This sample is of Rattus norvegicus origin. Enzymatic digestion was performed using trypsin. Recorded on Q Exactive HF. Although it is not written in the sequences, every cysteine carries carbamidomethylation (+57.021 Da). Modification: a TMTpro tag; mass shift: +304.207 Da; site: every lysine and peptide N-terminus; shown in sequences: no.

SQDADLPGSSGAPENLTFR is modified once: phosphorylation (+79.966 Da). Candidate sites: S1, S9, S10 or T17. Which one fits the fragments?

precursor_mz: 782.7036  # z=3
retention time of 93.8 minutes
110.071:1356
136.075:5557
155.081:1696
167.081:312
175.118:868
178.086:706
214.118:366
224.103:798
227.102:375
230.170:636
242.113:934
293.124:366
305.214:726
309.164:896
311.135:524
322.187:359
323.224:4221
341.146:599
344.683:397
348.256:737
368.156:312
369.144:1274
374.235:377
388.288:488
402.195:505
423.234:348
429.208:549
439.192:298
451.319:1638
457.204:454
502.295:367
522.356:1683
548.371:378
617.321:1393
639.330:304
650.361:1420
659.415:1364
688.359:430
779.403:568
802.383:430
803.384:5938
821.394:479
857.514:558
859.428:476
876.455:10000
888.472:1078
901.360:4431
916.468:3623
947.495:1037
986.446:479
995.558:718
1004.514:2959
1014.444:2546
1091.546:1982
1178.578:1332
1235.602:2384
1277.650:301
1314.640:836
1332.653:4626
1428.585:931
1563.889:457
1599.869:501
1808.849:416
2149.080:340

The evidence from b5 at 901.360, b6 at 1014.444 and y13 at 1332.653 fits S1 and not S9. Placement on S1 fits b5 at 901.360, b6 at 1014.444 and y13 at 1332.653; placement on S10 does not. Checked against y7 at 876.455, b5 at 901.360 and y13 at 1332.653: S1 fits, no fit for T17. So it is S1: S[Phospho]QDADLPGSSGAPENLTFR.

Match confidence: 0.99
Marked peaks: y1 at 175.118; y2 at 322.187; y3 at 423.234; y5 at 650.361; y6 at 779.403; y7 at 876.455; y8 at 947.495; y9 at 1004.514; y10 at 1091.546; y11 at 1178.578; y12 at 1235.602; y13 at 1332.653; b5 at 901.360; b6 at 1014.444; y7-NH3 at 859.428; y13-H2O at 1314.640; b2-H3PO4 at 502.295; b3-H3PO4 at 617.321; b4-H3PO4 at 688.359; b5-H3PO4 at 803.384; b6-H3PO4 at 916.468; a6 at 986.446; int. PG at 155.081; int. PGS-H2O at 224.103; int. PE at 227.102; int. PGS at 242.113; int. PEN at 341.146; int. PGSSGA at 457.204; intact tag at 305.214